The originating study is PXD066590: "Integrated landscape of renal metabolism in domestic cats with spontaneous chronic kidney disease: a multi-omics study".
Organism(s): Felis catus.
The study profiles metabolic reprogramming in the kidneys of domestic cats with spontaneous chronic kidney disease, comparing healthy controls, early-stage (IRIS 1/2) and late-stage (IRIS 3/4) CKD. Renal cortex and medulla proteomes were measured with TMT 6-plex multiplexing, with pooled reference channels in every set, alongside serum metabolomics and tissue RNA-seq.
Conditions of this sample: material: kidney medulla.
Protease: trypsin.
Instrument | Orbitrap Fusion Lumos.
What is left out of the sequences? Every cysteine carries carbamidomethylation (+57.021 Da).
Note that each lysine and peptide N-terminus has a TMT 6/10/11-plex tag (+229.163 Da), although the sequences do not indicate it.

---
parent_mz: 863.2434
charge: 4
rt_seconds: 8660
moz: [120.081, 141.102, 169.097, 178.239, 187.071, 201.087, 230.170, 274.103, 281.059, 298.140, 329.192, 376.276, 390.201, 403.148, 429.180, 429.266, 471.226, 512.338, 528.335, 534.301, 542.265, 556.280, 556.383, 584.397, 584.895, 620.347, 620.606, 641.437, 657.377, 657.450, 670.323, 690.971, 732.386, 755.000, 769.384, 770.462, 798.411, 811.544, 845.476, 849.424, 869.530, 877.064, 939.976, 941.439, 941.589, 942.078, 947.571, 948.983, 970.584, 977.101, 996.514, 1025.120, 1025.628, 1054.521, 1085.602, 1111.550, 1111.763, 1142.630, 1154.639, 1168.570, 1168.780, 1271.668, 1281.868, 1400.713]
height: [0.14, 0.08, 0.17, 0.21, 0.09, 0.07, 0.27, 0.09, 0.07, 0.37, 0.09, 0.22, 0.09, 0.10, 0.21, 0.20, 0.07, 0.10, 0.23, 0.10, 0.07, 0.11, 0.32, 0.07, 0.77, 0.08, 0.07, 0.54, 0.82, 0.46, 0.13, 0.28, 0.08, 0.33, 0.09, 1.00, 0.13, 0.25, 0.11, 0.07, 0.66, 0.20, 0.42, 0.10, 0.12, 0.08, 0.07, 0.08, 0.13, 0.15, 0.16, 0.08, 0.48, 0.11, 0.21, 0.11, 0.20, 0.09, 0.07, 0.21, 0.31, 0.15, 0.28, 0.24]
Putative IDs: {"AQVEIVTDGEEPAEMIQVLGPKPALK": "99%"}
Modified residues: only the fixed ones | Chemical formula: C146[13C]12H264N33[15N]3O46S | Cleavages seen: 21 of 25 | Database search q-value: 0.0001 | Protein: Gelsolin-like domain-containing protein (CAPG, A0ABI7W0S4) | Residues: 236-261 | Species: Felis catus | Observed mass: 3448.944 Da
Explained peaks:
mz,ion
141.102,int PA-CO
169.097,int PA
187.071,int GE
201.087,int AE
230.170,tag ion
274.103,int TDG
298.140,int EPA
376.276,y1
403.148,int TDGE
429.180,int PAEM
429.266,b2
512.338,int GPK
528.335,b3
542.265,int PAEMI
556.383,y6²⁺
584.895,y7²⁺
641.437,y8²⁺
657.377,b4
657.450,y4
670.323,int PAEMIQ
690.971,y9²⁺
755.000,y10²⁺
770.462,b5
811.544,y11²⁺
869.530,b6
877.064,y12²⁺
941.589,y13²⁺
970.584,b7
977.101,y14²⁺
1025.628,y15²⁺
1085.602,b8
1111.763,y6
1142.630,b9
1168.780,y7
1271.668,b10
1281.868,y8
1400.713,b11